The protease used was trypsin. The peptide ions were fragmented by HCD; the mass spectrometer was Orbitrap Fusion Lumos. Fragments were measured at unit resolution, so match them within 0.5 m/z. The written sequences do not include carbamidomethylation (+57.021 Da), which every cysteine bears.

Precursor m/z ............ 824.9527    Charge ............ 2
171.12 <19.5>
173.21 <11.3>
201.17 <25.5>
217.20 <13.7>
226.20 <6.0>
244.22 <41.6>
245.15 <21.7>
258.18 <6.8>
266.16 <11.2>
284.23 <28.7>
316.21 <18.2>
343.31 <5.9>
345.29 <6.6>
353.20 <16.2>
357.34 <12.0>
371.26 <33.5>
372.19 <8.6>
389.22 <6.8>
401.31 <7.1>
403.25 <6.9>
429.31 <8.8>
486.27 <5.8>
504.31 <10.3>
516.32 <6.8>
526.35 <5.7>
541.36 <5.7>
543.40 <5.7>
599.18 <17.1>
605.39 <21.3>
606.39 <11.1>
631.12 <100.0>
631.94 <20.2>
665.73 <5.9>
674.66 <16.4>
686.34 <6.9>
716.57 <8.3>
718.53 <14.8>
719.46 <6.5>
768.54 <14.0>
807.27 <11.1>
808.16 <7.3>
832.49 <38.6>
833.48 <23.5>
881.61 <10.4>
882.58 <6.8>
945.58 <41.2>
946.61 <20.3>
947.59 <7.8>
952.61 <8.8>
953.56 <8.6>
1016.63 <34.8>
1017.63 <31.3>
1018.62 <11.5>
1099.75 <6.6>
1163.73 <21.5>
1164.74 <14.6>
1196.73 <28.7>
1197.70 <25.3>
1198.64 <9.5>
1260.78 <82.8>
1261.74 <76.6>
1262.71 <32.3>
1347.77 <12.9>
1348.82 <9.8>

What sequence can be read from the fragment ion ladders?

Precursor (2+) at m/z 824.9527: neutral mass 1647.891 Da.

y ladder as read from the C-terminus, with water plus a proton (19.018) as the base:
y2 244.22: +225.20 = a gap (could be K/Q + P, in either order)
y3 357.34: +113.12 = L/I
y4 504.31: +146.97 = a mass that would fit F, or M(+15.99)
y5 605.39: +101.08 = T
y6 718.53: +113.14 = L/I
y7 832.49: +113.96 = N
y8 945.58: +113.09 = L/I
y9 1016.63: +71.05 = A
y10 1163.73: +147.10 = F
y11 1260.78: +97.05 = P
y12 1347.77: +86.99 = S
Delta mass, final y ion to intact peptide (MH+): 301.13 = a gap (could be D + W, in either order)

b ladder from the N-terminus, baseline proton = 1.007:
b2 201.17: +200.16 = a gap (could be A + E, or L/I + S, or T + V, in either order)
b4 389.22: +188.05 = a gap (could be G + M, or S + T, in either order)

Joining the ladders at b 201.17 and y 1347.77: 100.97 = T

The steps fix [200.16]TSPFALNLT[146.97]L[225.20], where a mass stands for residues that they leave open. Leu and Ile weigh the same, so both are written L.

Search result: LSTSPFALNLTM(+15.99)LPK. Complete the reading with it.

Gap 200.16 -> LS (200.116)
Gap 146.97 -> M(+15.99) (147.035)
Gap 225.20 -> PK (225.148)
The peptide's calculated mass is 1647.891 Da.

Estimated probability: 0.99
Marked peaks: 173.21 -> a2, 201.17 -> b2, 226.20 -> y2-H2O, 244.22 -> y2, 284.23 -> b3-H2O, 357.34 -> y3, 371.26 -> b4-H2O, 372.19 -> b4-H2O iso1, 389.22 -> b4, 504.31 -> y4, 605.39 -> y5, 606.39 -> y5 iso1, 631.12 -> y11^2, 674.66 -> y12^2, 686.34 -> b7-H2O, 718.53 -> y6, 719.46 -> y6 iso1, 768.54 -> y14^2, 832.49 -> y7, 833.48 -> y7 iso1, 945.58 -> y8, 946.61 -> y8 iso1, 1016.63 -> y9, 1163.73 -> y10, 1164.74 -> y10 iso1, 1260.78 -> y11, 1261.74 -> y11 iso1, 1347.77 -> y12, 1348.82 -> y12 iso1